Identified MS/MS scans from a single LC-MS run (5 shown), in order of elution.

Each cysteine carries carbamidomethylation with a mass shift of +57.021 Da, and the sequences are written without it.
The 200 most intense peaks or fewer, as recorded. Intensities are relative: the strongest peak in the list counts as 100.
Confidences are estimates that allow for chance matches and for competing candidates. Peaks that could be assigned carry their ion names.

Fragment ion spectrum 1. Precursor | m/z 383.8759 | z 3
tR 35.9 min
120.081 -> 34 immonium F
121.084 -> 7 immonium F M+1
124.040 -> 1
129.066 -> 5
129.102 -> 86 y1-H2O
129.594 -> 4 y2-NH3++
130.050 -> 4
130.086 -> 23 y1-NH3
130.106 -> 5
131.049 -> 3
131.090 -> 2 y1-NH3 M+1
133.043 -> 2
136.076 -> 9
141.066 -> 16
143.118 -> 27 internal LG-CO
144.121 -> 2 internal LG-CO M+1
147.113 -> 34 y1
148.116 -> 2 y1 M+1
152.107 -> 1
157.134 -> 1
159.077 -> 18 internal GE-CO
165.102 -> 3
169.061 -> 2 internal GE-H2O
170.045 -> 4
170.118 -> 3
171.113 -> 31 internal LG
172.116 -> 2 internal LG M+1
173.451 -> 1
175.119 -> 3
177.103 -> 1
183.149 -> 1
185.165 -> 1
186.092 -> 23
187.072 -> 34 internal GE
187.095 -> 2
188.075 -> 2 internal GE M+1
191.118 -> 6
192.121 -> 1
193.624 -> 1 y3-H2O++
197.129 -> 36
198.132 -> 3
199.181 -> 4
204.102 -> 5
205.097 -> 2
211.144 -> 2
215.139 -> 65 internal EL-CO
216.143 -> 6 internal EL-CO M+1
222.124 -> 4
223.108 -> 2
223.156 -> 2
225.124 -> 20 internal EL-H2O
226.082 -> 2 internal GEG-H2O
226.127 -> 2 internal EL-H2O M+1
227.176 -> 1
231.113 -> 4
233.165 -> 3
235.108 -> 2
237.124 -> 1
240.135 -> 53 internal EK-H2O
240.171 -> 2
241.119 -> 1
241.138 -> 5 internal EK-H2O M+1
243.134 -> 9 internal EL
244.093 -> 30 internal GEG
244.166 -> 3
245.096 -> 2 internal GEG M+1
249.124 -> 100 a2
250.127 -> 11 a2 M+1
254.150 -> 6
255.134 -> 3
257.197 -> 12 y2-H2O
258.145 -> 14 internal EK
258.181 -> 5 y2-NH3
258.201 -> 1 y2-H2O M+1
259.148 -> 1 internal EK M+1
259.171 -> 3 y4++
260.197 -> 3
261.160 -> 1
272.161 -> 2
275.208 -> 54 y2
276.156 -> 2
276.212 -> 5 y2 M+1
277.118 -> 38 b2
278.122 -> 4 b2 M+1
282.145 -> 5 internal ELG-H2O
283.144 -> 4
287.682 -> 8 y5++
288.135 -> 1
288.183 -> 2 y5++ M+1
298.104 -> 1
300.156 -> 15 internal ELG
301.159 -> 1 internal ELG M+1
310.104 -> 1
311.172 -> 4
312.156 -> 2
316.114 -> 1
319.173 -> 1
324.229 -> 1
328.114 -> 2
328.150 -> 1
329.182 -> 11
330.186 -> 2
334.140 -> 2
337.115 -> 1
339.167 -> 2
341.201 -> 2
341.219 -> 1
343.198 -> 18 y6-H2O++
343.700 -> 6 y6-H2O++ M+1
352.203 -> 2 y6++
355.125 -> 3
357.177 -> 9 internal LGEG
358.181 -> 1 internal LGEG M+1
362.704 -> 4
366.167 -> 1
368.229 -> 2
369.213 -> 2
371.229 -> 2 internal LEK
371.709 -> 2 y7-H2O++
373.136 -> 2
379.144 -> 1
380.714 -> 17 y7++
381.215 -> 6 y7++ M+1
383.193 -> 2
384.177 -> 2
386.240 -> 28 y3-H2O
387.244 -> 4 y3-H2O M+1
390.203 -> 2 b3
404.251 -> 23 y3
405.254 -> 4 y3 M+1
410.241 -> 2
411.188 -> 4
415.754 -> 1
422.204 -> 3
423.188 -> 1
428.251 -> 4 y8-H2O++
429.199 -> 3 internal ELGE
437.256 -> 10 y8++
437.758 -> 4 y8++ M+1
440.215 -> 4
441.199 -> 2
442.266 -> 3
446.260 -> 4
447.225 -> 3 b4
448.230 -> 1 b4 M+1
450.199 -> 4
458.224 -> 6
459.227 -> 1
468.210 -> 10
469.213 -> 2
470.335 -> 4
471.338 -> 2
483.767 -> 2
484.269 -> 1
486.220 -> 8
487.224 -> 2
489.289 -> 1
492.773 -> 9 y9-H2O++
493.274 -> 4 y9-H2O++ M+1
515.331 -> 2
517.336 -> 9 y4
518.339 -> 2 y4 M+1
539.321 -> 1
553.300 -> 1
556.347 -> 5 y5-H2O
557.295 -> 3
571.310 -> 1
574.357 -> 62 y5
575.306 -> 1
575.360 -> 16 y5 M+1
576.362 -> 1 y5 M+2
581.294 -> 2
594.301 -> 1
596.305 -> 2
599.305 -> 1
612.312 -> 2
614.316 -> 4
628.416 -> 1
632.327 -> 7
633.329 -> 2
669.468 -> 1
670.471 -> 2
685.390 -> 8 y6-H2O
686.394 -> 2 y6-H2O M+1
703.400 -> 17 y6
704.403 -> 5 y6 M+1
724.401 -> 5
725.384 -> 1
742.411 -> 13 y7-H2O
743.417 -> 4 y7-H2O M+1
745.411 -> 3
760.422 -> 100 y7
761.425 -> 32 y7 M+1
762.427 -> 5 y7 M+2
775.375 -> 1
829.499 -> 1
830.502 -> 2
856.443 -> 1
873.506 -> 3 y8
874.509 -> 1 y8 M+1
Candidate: FELGEGLEKK
Posterior probability: 0.99
Modified residues: none
Precursor error: -1.6 ppm
Bonds covered: 8 of 9

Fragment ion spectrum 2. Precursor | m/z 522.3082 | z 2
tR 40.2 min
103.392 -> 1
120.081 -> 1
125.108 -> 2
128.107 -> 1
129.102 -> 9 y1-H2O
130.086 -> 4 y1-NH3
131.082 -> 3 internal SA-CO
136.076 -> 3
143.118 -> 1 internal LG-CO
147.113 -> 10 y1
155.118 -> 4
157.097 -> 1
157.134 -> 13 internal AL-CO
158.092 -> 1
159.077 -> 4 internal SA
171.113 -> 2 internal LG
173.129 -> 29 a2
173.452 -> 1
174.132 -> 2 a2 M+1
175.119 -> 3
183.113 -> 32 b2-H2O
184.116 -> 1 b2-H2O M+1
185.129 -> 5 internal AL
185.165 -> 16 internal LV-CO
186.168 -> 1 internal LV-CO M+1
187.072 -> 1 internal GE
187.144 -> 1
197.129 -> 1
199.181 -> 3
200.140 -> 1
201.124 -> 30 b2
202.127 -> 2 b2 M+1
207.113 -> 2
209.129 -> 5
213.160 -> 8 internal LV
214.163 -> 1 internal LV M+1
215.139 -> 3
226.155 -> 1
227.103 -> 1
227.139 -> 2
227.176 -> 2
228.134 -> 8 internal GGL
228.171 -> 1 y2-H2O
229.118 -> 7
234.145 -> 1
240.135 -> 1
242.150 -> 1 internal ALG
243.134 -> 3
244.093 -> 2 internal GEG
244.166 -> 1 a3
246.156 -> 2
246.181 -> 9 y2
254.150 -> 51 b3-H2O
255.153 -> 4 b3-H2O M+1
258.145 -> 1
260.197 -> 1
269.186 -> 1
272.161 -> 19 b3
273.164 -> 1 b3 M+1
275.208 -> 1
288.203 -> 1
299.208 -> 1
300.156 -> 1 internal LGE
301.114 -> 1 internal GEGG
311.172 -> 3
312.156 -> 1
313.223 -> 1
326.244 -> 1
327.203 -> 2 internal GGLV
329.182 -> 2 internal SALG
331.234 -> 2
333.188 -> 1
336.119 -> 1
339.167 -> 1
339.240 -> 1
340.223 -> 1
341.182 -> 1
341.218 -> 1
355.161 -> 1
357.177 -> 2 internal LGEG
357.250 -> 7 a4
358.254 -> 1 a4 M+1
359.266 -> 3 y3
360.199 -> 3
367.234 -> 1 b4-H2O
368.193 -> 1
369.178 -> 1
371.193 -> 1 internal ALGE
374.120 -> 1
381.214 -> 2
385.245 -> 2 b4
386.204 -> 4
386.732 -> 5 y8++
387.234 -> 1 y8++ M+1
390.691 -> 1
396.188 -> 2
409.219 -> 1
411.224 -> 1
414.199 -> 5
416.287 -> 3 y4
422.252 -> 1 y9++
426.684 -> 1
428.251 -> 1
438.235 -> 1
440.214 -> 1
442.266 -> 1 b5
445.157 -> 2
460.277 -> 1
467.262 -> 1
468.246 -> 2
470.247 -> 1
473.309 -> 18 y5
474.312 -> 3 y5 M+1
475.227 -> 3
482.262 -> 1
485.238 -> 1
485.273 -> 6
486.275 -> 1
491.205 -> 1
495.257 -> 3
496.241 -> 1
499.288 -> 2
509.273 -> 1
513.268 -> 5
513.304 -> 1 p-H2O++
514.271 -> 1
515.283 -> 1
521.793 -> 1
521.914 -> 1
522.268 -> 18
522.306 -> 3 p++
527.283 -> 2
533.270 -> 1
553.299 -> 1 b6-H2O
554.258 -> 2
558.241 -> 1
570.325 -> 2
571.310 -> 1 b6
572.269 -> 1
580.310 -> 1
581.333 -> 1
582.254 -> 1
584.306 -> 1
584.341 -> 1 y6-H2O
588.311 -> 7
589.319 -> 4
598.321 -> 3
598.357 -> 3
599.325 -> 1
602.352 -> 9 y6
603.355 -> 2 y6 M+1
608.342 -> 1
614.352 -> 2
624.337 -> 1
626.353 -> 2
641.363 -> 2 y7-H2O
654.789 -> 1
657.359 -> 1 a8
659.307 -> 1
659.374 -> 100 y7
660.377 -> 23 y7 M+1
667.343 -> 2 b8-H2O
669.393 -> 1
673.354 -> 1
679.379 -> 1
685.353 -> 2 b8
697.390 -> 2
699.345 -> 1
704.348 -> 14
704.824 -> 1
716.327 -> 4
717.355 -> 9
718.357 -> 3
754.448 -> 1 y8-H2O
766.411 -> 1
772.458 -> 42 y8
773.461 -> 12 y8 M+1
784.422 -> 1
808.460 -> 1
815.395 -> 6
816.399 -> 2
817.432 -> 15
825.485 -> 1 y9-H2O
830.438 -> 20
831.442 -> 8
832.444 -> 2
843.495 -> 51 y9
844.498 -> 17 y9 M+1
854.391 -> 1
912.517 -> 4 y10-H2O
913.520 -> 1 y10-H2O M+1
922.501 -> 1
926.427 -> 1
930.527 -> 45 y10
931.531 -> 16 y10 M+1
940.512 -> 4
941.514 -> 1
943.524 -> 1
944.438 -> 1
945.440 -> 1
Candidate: LSALGEGGLVK
Posterior probability: 0.99
Modified residues: none
Precursor error: -0.4 ppm
Bonds covered: 10 of 10

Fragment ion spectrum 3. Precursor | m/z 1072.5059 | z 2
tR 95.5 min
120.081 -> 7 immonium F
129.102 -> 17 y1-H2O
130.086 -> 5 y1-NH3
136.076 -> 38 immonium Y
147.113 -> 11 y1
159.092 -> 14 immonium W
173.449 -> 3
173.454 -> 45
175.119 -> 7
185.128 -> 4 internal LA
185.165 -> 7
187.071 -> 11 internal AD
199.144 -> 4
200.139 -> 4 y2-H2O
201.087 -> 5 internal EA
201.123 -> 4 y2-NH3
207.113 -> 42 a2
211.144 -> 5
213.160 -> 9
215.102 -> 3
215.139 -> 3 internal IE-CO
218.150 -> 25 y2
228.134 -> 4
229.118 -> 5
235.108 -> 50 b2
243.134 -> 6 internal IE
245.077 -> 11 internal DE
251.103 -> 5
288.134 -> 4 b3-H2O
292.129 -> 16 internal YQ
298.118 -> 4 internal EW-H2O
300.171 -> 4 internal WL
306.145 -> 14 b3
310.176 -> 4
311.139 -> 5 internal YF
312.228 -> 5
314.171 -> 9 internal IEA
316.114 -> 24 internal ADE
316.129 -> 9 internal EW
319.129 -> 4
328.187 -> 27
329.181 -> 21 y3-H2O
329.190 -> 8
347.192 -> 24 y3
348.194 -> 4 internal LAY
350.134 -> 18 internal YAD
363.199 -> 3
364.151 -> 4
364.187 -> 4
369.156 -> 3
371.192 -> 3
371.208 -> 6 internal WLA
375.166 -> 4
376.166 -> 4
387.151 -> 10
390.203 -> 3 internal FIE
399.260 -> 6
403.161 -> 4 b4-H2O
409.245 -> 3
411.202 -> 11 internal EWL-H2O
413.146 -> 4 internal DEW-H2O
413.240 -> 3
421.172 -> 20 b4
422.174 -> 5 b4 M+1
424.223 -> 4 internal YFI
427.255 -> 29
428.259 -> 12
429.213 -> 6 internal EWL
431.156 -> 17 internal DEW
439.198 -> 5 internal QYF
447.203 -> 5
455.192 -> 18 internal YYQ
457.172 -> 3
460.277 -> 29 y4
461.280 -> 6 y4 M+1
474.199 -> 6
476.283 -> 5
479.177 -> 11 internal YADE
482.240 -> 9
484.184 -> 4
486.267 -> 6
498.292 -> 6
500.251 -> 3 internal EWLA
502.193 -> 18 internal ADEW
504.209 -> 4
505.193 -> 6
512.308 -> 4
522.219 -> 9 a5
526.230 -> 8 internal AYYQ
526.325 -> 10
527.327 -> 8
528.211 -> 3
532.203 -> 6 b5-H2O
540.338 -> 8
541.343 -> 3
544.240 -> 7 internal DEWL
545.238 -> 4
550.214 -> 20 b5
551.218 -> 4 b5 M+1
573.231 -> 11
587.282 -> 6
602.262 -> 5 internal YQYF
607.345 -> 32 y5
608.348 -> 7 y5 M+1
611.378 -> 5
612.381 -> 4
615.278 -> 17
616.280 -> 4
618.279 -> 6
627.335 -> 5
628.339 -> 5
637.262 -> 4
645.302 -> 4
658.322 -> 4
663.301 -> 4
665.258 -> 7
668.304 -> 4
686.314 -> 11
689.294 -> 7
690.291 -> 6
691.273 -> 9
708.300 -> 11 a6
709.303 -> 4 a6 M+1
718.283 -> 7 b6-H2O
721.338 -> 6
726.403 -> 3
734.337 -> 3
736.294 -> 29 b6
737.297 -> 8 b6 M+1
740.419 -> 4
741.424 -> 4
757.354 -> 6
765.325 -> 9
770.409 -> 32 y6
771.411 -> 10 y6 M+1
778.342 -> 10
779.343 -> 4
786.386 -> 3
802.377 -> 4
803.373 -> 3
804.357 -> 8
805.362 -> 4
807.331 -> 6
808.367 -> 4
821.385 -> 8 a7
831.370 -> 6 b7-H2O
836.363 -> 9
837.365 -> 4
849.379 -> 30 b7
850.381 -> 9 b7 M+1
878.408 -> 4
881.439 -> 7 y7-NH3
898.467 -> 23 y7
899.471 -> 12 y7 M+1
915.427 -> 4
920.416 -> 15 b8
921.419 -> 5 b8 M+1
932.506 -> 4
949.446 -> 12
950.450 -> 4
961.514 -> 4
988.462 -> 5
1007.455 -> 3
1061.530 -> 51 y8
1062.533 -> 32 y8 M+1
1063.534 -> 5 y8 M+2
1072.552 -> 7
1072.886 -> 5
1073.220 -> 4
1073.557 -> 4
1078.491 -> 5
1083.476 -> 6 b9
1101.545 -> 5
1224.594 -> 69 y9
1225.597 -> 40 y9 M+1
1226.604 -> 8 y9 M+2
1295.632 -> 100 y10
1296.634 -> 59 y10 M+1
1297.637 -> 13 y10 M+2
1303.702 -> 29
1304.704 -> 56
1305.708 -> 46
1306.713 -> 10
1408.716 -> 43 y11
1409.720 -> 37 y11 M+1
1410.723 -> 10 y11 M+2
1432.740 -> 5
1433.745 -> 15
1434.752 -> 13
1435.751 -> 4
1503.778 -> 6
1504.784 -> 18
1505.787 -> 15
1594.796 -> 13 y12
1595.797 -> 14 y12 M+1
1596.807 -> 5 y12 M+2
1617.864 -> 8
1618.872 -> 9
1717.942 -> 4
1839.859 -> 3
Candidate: AYADEWLAYYQYFIEAK
Posterior probability: 0.99
Modified residues: none
Precursor error: +1.6 ppm
Bonds covered: 15 of 16
Apparently also in the isolation window: VDLVVIAEPFVNEAAVLTSR, 2+, precursor 1071.60. Ions: y1 175.12, b2 215.10, b3 328.19, y3 363.20, b4 427.26, y4 476.28, b5 526.33, y12 1303.70, y13 1432.74, y14 1503.78

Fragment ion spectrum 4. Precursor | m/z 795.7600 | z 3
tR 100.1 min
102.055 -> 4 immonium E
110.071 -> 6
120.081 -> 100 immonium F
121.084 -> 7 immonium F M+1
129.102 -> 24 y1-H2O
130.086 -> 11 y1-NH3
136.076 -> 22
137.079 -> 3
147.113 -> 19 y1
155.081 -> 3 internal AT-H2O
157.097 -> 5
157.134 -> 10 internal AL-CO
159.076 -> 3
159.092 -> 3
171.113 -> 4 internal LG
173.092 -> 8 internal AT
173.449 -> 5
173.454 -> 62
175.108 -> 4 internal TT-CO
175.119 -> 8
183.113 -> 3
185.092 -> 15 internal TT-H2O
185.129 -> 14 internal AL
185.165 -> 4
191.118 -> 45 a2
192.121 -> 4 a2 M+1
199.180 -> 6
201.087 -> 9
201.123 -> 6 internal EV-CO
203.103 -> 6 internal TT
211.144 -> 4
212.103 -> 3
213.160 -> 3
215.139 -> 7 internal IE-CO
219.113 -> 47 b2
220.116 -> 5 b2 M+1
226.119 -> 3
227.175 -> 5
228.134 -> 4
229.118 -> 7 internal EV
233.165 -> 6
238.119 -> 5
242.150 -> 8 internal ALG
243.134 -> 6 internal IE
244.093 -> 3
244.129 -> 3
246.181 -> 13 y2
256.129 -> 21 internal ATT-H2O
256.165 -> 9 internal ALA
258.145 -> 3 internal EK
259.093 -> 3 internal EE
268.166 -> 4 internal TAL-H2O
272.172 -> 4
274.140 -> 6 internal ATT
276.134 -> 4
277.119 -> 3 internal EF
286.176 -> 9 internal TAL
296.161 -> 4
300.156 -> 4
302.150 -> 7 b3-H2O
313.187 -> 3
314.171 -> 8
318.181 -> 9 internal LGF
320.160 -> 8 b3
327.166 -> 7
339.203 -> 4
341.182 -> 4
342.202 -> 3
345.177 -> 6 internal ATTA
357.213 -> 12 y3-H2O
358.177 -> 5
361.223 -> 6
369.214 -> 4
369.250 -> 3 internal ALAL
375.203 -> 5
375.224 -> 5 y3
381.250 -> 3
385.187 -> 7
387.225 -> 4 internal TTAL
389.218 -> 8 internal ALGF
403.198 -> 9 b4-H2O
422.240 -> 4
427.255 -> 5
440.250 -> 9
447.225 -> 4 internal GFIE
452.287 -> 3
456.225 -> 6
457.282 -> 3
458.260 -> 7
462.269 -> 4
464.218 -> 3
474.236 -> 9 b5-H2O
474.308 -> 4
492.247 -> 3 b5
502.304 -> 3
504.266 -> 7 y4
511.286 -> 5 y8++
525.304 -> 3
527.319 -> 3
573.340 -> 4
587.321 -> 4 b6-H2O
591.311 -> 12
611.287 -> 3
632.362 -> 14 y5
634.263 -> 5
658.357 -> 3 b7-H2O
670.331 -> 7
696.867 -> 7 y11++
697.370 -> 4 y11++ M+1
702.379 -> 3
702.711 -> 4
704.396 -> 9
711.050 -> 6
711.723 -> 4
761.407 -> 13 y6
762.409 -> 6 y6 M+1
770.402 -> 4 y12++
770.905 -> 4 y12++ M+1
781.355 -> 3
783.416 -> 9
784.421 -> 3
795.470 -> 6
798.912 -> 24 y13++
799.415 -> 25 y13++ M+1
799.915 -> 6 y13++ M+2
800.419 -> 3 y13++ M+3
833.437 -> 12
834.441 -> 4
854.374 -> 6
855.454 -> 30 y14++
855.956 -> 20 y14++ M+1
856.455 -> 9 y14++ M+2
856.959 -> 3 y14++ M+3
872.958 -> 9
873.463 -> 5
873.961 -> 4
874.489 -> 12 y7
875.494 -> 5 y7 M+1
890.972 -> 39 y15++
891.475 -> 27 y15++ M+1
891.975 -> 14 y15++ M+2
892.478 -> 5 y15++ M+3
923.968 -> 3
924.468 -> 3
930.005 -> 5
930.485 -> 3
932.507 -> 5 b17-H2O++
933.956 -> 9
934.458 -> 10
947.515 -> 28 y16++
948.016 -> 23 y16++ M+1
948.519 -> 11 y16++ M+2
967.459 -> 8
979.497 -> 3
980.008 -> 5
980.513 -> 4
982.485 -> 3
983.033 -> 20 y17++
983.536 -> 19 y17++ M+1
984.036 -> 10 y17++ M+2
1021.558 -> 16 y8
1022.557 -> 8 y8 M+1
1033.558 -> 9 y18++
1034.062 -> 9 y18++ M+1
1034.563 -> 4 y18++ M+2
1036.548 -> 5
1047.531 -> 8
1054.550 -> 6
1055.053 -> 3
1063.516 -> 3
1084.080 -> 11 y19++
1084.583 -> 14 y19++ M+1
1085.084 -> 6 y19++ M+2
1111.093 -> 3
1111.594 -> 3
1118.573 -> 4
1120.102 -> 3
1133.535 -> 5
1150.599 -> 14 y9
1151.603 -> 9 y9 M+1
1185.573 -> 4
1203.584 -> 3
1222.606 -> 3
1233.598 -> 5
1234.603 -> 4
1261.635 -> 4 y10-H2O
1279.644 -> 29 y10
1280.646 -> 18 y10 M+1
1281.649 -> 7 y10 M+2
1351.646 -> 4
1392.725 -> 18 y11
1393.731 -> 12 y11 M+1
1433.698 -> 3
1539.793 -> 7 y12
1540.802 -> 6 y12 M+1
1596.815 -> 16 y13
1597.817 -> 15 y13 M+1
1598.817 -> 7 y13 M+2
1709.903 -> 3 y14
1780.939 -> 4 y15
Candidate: FATTALALGFIEEFLEKEEVK
Posterior probability: 0.99
Modified residues: none
Precursor error: +2.8 ppm
Bonds covered: 19 of 20
Apparently also in the isolation window: SFHGLAGIFADSLPDKFGNQLIDQFMADK, 4+, precursor 796.40. Ions: y4 464.22, y5 611.29, b7 670.33, b8 783.42, y7 854.37, b9 930.49, y8 967.46, b12 1203.58

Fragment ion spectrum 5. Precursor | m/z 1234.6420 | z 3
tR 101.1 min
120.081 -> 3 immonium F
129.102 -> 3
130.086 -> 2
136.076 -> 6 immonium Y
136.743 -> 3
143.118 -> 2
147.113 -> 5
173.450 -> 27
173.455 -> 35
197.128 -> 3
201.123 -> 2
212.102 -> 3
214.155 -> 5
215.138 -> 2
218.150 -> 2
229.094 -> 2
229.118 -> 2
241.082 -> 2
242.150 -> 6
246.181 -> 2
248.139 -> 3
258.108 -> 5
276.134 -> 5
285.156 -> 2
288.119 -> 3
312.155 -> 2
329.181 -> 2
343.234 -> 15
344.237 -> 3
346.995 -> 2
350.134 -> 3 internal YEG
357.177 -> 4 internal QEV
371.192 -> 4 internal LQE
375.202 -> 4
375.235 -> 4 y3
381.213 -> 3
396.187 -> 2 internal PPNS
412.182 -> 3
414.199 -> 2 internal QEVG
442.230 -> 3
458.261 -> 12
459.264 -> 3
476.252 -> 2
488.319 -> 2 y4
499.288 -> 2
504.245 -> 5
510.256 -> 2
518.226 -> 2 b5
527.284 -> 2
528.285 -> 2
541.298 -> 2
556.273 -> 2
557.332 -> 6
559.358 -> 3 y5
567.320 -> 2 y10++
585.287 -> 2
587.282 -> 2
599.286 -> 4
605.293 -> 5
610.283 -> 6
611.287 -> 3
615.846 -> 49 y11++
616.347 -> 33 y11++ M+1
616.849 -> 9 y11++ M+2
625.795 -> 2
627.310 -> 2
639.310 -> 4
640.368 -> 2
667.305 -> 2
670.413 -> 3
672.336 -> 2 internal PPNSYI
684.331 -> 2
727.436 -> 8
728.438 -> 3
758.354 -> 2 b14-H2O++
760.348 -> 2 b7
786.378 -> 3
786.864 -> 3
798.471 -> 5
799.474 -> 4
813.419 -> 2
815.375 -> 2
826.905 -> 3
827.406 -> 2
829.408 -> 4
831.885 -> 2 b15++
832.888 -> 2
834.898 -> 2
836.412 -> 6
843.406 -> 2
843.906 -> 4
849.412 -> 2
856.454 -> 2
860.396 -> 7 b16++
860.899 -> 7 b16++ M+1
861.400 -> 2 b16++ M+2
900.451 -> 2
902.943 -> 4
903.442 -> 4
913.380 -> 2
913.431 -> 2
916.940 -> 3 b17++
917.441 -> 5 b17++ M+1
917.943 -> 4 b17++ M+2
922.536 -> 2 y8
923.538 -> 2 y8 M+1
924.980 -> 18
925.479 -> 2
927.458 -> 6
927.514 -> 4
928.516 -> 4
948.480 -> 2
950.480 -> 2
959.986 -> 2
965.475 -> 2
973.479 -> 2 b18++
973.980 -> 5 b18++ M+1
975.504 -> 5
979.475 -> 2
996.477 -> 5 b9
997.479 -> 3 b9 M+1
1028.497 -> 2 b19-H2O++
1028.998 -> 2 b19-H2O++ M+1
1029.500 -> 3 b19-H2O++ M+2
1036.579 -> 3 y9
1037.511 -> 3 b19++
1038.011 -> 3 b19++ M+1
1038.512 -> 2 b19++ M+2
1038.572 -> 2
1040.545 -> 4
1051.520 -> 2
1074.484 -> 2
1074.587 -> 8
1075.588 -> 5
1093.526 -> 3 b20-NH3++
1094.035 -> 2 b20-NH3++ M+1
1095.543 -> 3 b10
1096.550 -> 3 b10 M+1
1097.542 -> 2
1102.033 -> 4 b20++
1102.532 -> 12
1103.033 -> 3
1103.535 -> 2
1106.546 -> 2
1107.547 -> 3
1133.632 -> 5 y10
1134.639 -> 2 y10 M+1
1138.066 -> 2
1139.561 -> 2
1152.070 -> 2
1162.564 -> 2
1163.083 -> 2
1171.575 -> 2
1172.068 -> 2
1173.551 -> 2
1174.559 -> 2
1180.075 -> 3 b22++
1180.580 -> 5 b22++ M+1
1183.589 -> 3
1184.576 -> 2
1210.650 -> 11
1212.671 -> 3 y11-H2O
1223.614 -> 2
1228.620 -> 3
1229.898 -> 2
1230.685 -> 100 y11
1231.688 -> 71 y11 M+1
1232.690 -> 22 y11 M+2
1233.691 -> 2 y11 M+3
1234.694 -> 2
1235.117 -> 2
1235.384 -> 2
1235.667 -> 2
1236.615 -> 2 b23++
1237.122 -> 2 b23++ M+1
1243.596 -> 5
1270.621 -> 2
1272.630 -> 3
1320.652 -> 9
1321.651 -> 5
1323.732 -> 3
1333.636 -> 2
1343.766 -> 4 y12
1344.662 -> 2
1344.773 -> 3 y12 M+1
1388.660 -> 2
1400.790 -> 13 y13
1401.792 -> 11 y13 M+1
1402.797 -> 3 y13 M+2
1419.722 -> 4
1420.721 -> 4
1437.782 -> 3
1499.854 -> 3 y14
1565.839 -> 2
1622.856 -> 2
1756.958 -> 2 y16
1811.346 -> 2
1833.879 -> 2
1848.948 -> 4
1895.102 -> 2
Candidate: FPSADEIHVVSSTYEGLLQEVGIPPNSYIAIVTR
Posterior probability: 0.90
Modified residues: none
Precursor error: +1.4 ppm
Bonds covered: 19 of 33

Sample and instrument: The study's record names Sulfurospirillum multivorans and Sulfurospirillum cavolei NBRC 109482. Conditions of this sample: material: cells; extract: crude extract, short SDS gel cleanup. Cleaved with trypsin. Precursors were fragmented using HCD; instrument: Orbitrap Fusion.